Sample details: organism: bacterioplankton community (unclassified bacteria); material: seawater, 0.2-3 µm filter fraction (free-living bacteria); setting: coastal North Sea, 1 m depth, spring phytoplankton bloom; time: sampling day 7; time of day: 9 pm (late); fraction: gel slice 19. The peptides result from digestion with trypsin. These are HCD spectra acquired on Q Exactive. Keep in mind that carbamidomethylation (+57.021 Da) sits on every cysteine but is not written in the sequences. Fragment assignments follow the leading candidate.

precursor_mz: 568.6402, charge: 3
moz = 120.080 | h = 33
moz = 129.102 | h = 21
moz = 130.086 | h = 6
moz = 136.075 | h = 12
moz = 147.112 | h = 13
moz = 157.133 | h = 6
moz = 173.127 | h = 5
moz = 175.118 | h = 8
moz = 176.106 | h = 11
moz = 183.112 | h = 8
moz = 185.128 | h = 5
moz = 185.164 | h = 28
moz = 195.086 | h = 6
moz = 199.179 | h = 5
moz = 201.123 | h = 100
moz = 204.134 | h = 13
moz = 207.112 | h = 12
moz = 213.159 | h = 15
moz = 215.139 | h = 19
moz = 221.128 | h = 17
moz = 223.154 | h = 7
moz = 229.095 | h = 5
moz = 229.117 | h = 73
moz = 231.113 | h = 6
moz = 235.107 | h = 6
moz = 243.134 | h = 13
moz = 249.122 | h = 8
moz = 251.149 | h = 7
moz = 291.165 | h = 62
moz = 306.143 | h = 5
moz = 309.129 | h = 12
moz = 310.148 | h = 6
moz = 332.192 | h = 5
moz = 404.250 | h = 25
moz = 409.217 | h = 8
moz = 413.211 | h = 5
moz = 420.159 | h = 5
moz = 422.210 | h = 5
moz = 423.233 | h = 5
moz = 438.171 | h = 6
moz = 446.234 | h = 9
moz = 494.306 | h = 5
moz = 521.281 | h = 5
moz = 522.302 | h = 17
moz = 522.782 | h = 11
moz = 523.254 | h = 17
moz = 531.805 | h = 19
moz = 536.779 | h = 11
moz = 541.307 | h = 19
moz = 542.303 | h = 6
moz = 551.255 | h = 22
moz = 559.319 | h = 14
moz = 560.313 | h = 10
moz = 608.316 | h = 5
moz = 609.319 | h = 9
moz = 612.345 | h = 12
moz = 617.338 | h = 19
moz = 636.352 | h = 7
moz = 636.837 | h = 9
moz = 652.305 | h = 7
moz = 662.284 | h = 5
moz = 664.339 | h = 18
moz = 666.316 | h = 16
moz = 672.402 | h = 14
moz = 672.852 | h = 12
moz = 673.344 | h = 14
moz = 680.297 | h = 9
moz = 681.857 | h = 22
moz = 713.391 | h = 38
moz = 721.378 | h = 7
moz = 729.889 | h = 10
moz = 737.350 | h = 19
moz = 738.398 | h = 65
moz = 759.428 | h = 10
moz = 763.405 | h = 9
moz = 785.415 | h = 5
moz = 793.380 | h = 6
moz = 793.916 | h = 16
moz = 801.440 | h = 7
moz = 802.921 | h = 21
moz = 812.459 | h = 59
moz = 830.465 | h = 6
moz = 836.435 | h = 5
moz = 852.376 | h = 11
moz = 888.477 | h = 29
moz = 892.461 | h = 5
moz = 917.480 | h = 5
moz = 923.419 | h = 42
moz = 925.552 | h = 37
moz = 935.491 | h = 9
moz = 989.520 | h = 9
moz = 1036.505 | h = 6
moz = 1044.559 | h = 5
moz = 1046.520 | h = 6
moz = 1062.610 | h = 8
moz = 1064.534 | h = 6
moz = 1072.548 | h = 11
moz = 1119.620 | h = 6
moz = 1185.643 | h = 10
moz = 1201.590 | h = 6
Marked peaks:
129.102 y1-18
130.086 y1-17
147.112 y1
185.164 internal-IV-28
195.086 internal-GH
201.123 a2
204.134 y2
213.159 internal-IV
215.139 internal-EL-28
223.154 internal-HI-28
229.117 b2
243.134 internal-EL
251.149 internal-HI
291.165 y3
309.129 internal-NGH
310.148 internal-TAH
404.250 y4
409.217 internal-VTAH
422.210 internal-NGHI
423.233 internal-TAHI
438.171 internal-ENGH
531.805 y10^2
541.307 y5
560.313 y11^2
612.345 y6
617.338 y12^2
672.852 y13-18^2
673.344 y13-17^2
681.857 y13^2
713.391 y7
729.889 y14-17^2
738.398 y14^2
793.916 y15-18^2
802.921 y15^2
812.459 y8
925.552 y9
1062.610 y10
1119.620 y11
Potential peptides: {"VELENGHIVTAHISGK": "high, 99%"}
PTMs: none
Error: -0.9 ppm
Intensity explained: 58%
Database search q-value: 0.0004